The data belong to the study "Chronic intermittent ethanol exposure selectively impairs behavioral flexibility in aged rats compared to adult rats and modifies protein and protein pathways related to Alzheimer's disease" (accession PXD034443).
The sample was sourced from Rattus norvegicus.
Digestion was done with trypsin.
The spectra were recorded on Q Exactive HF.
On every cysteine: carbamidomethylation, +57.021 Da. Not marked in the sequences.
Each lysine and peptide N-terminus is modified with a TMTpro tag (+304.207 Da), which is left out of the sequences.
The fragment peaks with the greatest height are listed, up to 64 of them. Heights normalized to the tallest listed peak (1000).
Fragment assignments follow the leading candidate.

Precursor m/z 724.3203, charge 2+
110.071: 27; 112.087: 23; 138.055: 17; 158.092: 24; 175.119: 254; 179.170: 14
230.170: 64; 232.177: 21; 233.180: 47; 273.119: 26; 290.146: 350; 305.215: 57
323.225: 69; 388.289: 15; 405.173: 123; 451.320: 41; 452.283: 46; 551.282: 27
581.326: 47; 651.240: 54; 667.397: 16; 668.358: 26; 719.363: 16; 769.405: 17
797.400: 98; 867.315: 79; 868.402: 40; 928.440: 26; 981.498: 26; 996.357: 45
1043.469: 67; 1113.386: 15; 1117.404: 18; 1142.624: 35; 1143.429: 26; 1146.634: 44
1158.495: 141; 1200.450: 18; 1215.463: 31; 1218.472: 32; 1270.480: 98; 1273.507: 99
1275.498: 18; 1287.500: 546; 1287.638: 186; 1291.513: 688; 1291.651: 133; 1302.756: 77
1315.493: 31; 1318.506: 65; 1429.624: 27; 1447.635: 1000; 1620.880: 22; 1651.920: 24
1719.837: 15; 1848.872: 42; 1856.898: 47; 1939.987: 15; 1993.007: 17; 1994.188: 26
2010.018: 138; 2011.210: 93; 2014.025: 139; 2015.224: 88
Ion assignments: {"y(1) +R": 175.119, "y(2) +D": 290.146, "y(3) +D": 405.173, "y(5) +MD": 651.240, "y(7) +SE": 867.315, "y(8) +E": 996.357, "b(1) +F": 452.283, "b(2) +E": 581.326, "b(3) +S": 668.358, "b(4) +E": 797.400, "b(5) +M": 928.440, "b(6) +D": 1043.469, "b(7) +D": 1158.495, "y(1)-NH3": 158.092, "y(2)-NH3": 273.119, "a(4)": 769.405, "p": 1447.635, "imm. R-NH3": 112.087, "intact tag": 305.215}
Likeliest peptide: FESEMDDDR
Probability correct: 99%
Mods: only the fixed ones
Share of listed intensity explained: 43%
Backbone bonds with an ion: 8 of 8
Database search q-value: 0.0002
Source protein: RIMS-binding protein 2 (Rimbp2, Q9JIR1)
Protein positions: 145-153
Protein's organism: Rattus norvegicus
Precursor neutral mass: 1446.626 Da
Residues the ladder does not order: none